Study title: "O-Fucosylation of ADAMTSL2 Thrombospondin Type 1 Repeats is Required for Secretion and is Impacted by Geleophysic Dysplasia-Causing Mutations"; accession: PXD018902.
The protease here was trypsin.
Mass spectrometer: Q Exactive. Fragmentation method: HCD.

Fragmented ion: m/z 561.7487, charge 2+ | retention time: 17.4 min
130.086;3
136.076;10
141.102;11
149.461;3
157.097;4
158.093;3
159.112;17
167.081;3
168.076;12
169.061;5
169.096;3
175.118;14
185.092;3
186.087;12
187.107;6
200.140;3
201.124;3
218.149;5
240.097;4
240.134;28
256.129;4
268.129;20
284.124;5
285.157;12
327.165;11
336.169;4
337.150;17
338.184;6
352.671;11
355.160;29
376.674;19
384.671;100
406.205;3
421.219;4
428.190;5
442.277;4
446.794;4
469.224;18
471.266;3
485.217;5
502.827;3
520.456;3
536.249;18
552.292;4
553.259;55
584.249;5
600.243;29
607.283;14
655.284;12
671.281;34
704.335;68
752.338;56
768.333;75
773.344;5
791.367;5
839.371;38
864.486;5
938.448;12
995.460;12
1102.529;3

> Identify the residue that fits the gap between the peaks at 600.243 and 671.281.
Difference 71.038, in line with alanine (A) (residue mass 71.037).

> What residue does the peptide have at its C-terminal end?
It is arginine (R).

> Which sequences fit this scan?
[Gln->pyro-Glu]-QGVSPADM[Oxidation]YR [very high, 99%]

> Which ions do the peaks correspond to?
m/z 175.118: y1
m/z 338.184: y2
m/z 485.217: y3
m/z 600.243: y4
m/z 671.281: y5
m/z 768.333: y6
m/z 384.671: y6++
m/z 428.190: y7++
m/z 169.061: b2
m/z 268.129: b3
m/z 355.160: b4
m/z 158.093: y1-NH3
m/z 421.219: y3-CH4SO
m/z 536.249: y4-CH4SO
m/z 607.283: y5-CH4SO
m/z 704.335: y6-CH4SO
m/z 352.671: y6-CH4SO++
m/z 791.367: y7-CH4SO
m/z 337.150: b4-H2O
m/z 240.134: a3
m/z 327.165: a4
m/z 141.102: internal PA-CO
m/z 157.097: internal GV
m/z 159.112: internal VS-CO
m/z 167.081: internal SP-H2O
m/z 169.096: internal PA
m/z 185.092: internal SP
m/z 187.107: internal VS
m/z 256.129: internal SPA
m/z 284.124: internal PAD
m/z 136.076: immonium Y

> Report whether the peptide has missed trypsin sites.
No missed cleavages.

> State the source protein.
ADAMTS-like protein 2 (Adamtsl2, Q7TSK7), residues 564 to 573.

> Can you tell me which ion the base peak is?
At m/z 384.671: y6++, corresponding to the last 6 residues (PADMYR), charge 2+.